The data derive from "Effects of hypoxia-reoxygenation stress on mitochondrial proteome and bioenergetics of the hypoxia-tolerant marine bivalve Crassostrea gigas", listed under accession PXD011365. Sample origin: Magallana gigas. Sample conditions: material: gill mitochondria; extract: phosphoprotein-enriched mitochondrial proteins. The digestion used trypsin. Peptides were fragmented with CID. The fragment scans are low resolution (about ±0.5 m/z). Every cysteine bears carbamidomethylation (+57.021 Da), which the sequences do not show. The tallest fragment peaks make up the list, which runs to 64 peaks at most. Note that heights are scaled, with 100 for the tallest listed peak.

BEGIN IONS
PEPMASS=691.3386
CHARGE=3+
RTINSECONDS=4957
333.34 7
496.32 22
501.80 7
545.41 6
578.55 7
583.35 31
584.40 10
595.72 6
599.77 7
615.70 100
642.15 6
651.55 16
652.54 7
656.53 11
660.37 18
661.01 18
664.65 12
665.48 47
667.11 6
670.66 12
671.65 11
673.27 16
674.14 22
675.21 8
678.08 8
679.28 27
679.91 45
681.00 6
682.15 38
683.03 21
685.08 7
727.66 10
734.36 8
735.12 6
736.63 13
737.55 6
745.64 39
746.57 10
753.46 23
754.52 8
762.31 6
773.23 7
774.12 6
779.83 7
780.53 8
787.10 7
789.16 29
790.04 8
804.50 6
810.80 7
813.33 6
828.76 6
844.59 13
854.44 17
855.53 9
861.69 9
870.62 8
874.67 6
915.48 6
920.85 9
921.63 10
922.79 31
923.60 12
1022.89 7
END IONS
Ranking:
1) RIGVFGENESTEGLSYTGR: good, 90%
Calculated monoisotopic mass: 2070.9970 Da
Precursor error: -1.5 ppm
Backbone bonds with an ion: 6 of 18
Neutral mass: 2070.994 Da
Annotated peaks: y3 = 333.34, y4 = 496.32, b9^2 = 501.80, y5 = 583.35, y5 isotope = 584.40, b12-H2O^2 = 651.55, b12^2 = 660.37, b13-H2O^2 = 679.91, b14^2 = 745.64, y7 = 753.46, y7 isotope = 754.52, b15^2 = 789.16, b16-H2O^2 = 861.69, b16^2 = 870.62, b17^2 = 920.85